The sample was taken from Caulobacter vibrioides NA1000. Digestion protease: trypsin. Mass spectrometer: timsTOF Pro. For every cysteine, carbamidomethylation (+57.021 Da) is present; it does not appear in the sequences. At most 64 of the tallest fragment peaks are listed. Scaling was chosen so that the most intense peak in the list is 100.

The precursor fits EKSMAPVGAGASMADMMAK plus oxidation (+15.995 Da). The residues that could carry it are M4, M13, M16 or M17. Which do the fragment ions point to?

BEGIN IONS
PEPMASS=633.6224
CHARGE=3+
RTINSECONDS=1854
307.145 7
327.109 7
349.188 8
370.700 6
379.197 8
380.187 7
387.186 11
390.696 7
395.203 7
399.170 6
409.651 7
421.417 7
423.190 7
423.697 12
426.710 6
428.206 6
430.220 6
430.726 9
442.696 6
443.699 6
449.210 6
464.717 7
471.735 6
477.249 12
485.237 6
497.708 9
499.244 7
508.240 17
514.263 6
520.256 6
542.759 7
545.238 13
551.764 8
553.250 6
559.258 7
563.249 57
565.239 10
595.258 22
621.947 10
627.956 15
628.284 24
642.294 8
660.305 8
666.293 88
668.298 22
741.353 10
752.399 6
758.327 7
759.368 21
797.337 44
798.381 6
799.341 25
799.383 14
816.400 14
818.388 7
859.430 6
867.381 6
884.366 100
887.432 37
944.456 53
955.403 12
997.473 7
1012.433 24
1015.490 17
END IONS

What is seen for b5 at 563.249, y8 at 884.366 and b10 at 944.456 fits M4 and does not fit M13. Agreement with b5 at 563.249, y6 at 666.293 and y8 at 884.366 is found for M4 but not for M16. The fragment evidence, b5 at 563.249, y6 at 666.293 and y8 at 884.366, agrees with M4 but not with M17. The modification is assigned to M4: EKSM(+15.99)APVGAGASMADMMAK.

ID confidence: firm
Matched peaks: y8 = 884.366; y6 = 666.293; b5 = 563.249; b10 = 944.456; y7 = 797.337; b9 = 887.432; y10 = 1012.433; y5 = 595.258; b7 = 759.368; b11 2+ = 508.240; b11 = 1015.490; parent-NH3 3+ = 627.956; b8 = 816.400; b5-H2O = 545.238; y9 = 955.403; b7-H2O = 741.353; y10-H2O 2+ = 497.708; b12 2+ = 551.764; b6 = 660.305; b6-H2O = 642.294; y3 = 349.188; b7 2+ = 380.187; b12-H2O 2+ = 542.759; b11-H2O 2+ = 499.244; b11-H2O = 997.473; y7 2+ = 399.170; b8-H2O = 798.381; y8 2+ = 442.696; a9 = 859.430